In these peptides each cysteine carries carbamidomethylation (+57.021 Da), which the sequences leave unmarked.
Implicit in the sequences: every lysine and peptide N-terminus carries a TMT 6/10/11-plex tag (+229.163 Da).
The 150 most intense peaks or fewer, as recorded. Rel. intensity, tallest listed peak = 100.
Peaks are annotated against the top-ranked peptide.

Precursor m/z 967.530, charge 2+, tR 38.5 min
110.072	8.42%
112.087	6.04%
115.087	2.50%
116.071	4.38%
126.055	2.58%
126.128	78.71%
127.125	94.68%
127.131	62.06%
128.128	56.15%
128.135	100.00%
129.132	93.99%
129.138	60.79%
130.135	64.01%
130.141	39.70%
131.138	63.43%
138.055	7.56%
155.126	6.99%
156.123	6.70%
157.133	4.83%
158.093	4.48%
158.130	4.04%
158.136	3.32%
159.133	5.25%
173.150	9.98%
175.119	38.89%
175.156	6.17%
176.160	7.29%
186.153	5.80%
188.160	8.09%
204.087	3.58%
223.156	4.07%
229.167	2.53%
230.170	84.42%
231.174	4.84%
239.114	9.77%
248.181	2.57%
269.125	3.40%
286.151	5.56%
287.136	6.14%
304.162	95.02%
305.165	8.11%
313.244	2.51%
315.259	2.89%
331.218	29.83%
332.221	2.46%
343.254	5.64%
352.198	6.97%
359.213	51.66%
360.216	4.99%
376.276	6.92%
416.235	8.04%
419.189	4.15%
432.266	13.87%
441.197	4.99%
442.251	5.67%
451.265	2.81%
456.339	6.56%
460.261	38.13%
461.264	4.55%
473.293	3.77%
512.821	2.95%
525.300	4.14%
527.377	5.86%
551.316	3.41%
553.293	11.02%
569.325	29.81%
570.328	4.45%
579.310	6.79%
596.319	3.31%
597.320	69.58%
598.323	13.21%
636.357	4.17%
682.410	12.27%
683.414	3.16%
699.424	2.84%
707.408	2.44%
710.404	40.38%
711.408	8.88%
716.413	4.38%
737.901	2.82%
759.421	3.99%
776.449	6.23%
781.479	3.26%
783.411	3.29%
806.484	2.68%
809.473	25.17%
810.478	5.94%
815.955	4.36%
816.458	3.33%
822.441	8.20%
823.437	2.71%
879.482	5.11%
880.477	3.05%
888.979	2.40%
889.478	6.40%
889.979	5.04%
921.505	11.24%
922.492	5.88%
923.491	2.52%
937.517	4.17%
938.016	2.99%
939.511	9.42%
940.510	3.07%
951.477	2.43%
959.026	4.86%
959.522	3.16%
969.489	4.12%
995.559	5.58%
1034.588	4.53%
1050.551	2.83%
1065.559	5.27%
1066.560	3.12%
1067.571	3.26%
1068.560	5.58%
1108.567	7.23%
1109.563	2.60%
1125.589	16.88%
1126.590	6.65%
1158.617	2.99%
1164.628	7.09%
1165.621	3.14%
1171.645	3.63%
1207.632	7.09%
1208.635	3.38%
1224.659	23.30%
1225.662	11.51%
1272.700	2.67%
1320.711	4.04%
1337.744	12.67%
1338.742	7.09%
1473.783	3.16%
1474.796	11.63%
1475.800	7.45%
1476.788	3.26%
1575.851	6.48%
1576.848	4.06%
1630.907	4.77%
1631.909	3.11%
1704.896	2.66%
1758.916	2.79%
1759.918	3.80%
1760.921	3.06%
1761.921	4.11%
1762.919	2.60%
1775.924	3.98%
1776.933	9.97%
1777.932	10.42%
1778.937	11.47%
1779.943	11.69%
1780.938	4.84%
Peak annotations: 110.07 [Imm-H], 112.09 [Imm-R-NH3], 126.13 [reporter ion], 127.13 [reporter ion], 127.13 [reporter ion], 128.13 [reporter ion], 128.14 [reporter ion], 129.13 [reporter ion], 129.14 [reporter ion], 130.14 [reporter ion], 130.14 [reporter ion], 131.14 [reporter ion], 158.09 [y1-NH3+], 175.12 [y1+], 230.17 [tag ion], 231.17 [tag ion isotope], 239.11 [internal TH], 286.15 [y2-H2O+], 287.14 [y2-NH3+], 304.16 [y2+], 305.17 [y2+ isotope], 331.22 [a1+], 332.22 [a1+ isotope], 352.20 [internal THI], 359.21 [b1+], 360.22 [b1+ isotope], 419.19 [y3+], 432.27 [a2+], 442.25 [b2-H2O+], 451.27 [internal THIV], 460.26 [b2+], 461.26 [b2+ isotope], 473.29 [internal KD], 569.33 [a3+], 570.33 [a3+ isotope], 579.31 [b3-H2O+], 597.32 [b3+], 598.32 [b3+ isotope], 636.36 [internal YKD], 682.41 [a4+], 683.41 [a4+ isotope], 707.41 [internal WYK], 710.40 [b4+], 711.41 [b4+ isotope], 737.90 [y9++], 759.42 [y4-NH3+], 776.45 [y4+], 781.48 [a5+], 809.47 [b5+], 810.48 [b5+ isotope], 815.96 [b9++], 816.46 [b9++ isotope], 822.44 [internal WYKD], 823.44 [internal WYKD isotope], 921.51 [y5-H2O+], 922.49 [y5-NH3+], 923.49 [y5-NH3+ isotope], 939.51 [y5+], 940.51 [y5+ isotope], 959.03 [parent-NH3++], 959.52 [parent-NH3++ isotope], 995.56 [b6+], 1108.57 [y6-NH3+], 1109.56 [y6-NH3+ isotope], 1125.59 [y6+], 1126.59 [y6+ isotope], 1158.62 [b7+], 1207.63 [y7-NH3+], 1208.64 [y7-NH3+ isotope], 1224.66 [y7+], 1225.66 [y7+ isotope], 1320.71 [y8-NH3+], 1337.74 [y8+], 1338.74 [y8+ isotope], 1474.80 [y9+], 1475.80 [y9+ isotope], 1575.85 [y10+], 1576.85 [y10+ isotope], 1630.91 [b9+], 1631.91 [b9+ isotope]
Likeliest peptide: ETHIVWYKDER
Posterior probability: 99%
Formula: C83[13C]8H138N20[15N]2O24
Calculated monoisotopic mass: 1933.0463 Da
Bonds covered: 10 of 10
Protein's organism: Mus musculus
Neutral mass: 1933.045 Da
Residues whose order the peaks leave open: none

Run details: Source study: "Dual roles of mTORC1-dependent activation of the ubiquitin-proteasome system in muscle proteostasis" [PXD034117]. The biological source of the sample is Mus musculus. The sample: material: skeletal muscle. Protein digestion was performed with trypsin. Recorded on Q Exactive HF.